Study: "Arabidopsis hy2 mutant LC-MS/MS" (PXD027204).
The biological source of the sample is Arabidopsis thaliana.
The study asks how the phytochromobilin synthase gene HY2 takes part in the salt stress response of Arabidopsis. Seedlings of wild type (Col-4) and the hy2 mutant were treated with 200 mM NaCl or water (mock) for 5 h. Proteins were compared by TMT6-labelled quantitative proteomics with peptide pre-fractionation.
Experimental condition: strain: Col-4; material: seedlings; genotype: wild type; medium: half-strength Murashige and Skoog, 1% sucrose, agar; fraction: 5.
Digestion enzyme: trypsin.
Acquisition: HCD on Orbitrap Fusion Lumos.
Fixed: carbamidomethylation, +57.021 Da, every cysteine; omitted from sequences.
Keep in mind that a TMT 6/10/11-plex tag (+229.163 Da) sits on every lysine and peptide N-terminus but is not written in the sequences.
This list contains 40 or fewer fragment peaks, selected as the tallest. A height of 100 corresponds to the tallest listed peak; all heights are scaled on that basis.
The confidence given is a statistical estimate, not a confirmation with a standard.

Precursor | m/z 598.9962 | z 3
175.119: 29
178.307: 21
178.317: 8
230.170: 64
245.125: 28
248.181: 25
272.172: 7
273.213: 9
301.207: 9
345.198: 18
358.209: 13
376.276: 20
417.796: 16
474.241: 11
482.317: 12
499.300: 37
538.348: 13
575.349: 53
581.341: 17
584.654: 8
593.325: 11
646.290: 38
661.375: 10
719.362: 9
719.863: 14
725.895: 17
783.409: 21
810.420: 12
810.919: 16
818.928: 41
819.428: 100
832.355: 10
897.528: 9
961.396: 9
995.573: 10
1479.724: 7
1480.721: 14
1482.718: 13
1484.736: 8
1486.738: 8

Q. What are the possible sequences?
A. DEGDGEETKK
ID confidence: 0.99

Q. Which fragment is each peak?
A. intact tag at 230.170 | b1 at 345.198 | y1 at 376.276 | y3^2 at 417.796 | b2 at 474.241 | y4^2 at 482.317 | y6^2 at 575.349 | p-NH3^3 at 593.325 | b4 at 646.290 | y8^2 at 661.375 | y9^2 at 725.895 | b6 at 832.355 | b7 at 961.396

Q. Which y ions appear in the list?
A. y1, y3, y4, y6, y8 and y9.